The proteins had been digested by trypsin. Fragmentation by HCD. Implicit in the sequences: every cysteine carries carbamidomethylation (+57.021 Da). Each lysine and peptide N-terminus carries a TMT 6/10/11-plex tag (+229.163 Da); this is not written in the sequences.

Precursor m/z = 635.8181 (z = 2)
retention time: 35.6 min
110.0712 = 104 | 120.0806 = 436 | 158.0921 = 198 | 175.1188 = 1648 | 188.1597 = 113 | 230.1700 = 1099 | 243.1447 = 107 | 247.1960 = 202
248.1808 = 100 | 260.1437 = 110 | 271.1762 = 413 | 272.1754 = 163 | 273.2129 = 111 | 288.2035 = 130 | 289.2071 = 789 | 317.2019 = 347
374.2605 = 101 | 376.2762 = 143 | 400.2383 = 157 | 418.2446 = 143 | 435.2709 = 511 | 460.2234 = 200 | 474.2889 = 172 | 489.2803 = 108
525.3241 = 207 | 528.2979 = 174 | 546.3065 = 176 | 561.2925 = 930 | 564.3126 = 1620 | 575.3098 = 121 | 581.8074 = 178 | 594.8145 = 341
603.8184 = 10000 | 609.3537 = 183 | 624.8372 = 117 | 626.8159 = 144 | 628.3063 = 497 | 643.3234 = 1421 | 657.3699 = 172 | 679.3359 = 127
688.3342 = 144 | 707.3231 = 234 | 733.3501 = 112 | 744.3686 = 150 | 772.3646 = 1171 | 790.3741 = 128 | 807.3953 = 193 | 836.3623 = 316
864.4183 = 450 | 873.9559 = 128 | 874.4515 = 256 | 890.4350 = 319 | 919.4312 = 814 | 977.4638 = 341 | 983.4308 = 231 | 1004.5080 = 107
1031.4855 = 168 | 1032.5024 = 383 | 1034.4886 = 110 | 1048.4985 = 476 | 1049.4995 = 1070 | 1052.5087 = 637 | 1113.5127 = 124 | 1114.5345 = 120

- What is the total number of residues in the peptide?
  8 residues long.

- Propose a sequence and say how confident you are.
  SM[Oxidation]QDEFIR
Probability: 0.99

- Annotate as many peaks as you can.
  120.0806: imm F; 158.0921: y1-NH3; 175.1188: y1; 230.1700: whole tag; 271.1762: y2-NH3; 288.2035: y2; 289.2071: a1; 317.2019: b1; 400.2383: b2-CH4SO; 418.2446: y3-NH3; 435.2709: y3; 528.2979: b3-CH4SO; 546.3065: y4-H2O; 564.3126: y4; 603.8184: precursor-CH4SO++; 626.8159: precursor-H2O++; 643.3234: b4-CH4SO; 679.3359: y5; 707.3231: b4; 772.3646: b5-CH4SO; 790.3741: y6-NH3; 807.3953: y6; 836.3623: b5; 890.4350: y7-CH4SO; 919.4312: b6-CH4SO; 983.4308: b6

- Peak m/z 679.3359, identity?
  m/z 679.3359 corresponds to y5, i.e. the last 5 residues (DEFIR), charge 1+.

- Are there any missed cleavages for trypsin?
  There are none.

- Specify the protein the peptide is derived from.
  Exocyst complex component 1 (EXOC1, Q9NV70, Homo sapiens), residues 849 to 856 (other genes whose proteins hold it: 1).

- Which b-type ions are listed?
  b1, b4, b5 and b6.